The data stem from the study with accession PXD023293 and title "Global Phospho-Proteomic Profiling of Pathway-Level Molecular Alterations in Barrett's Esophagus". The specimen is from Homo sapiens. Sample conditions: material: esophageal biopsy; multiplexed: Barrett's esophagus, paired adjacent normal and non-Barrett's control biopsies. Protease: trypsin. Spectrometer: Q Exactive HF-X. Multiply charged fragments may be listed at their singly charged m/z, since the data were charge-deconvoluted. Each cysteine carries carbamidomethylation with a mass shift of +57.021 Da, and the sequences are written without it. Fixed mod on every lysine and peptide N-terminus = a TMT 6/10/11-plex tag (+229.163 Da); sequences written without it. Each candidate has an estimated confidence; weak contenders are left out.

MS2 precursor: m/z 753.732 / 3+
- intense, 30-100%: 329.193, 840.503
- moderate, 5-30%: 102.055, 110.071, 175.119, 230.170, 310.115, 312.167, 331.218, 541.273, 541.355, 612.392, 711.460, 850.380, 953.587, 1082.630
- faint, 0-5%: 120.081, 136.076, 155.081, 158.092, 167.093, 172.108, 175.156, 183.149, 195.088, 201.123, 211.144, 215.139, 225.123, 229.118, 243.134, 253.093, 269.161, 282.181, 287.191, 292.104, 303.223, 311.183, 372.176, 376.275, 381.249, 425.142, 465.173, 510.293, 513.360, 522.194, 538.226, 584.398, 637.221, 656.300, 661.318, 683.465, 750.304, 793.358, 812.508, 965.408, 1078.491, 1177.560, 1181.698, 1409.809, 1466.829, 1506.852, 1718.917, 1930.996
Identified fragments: E immonium 102.055 | H immonium 110.071 | PG internal 155.081 | y1-NH3 158.092 | GH-CO internal 167.093 | y1 175.119 | PL-CO internal 183.149 | GH internal 195.088 | VE-CO internal 201.123 | PL internal 211.144 | EL-CO internal 215.139 | EL-H2O internal 225.123 | VE internal 229.118 | whole tag 230.170 | EL internal 243.134 | HD internal 253.093 | PLA internal 282.181 | a1 303.223 | DGH internal 310.115 | y3-H2O 311.183 | y3-NH3 312.167 | y3 329.193 | b1 331.218 | ELE internal 372.176 | PLAV internal 381.249 | DGHD internal 425.142 | HDPD internal 465.173 | PLAVE internal 510.293 | a3 513.360 | y5 541.273 | b3 541.355 | a4 584.398 | b4 612.392 | y6 656.300 | a5 683.465 | b5 711.460 | y7 793.358 | a6 812.508 | b6 840.503 | y8 850.380 | b7 953.587 | y9 965.408 | y10 1078.491 | b8 1082.630 | y11 1177.560 | b9 1181.698 | b11 1409.809 | b12 1466.829 | b14 1718.917 | b16 1930.996
Proposed sequence: TPLAVELEVLDGHDPDPGR, 99%
Chemical formula: C96[13C]4H160N25[15N]O33 | Calculated monoisotopic mass: 2258.1746 Da | Share of listed intensity explained: 94% | Backbone bonds with an ion: 15 of 18 | Precursor neutral mass: 2258.174 Da | Stretches of unproven order: P2-L3, P15-D16, P17-G18